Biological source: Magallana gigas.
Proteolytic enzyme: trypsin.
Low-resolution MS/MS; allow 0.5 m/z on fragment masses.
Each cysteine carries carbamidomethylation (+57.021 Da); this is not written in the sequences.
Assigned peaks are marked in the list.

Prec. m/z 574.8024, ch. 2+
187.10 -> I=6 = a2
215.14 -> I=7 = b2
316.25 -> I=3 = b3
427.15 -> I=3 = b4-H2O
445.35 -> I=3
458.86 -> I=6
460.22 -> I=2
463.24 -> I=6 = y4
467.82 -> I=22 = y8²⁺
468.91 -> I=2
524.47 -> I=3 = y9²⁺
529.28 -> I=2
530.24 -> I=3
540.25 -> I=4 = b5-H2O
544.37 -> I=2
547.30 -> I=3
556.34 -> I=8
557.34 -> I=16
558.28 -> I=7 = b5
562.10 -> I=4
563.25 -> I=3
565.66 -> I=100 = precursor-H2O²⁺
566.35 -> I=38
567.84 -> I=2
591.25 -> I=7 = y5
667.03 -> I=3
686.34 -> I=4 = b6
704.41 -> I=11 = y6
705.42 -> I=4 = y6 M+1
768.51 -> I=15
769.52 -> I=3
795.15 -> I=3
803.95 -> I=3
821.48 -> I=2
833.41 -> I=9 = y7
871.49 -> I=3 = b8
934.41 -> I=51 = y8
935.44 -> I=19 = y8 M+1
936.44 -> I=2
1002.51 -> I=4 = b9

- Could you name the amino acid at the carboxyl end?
  That is lysine (K).

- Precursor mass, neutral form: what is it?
  Applying (m/z − 1.00728) × 2 yields 1147.590 Da.

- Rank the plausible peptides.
  TLTELQNAMK (very high, 99%)

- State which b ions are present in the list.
  b2, b3, b5, b6, b8 and b9.

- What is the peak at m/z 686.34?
  m/z 686.34 represents b6, namely the first 6 residues (TLTELQ), charge 1+.

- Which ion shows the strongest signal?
  That's precursor-H2O²⁺ at m/z 565.66, in other words the whole peptide after loss of water.

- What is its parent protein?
  SLIT-ROBO Rho GTPase-activating protein 1 (CGI_10021472, K1Q0J3), residues 200 to 209.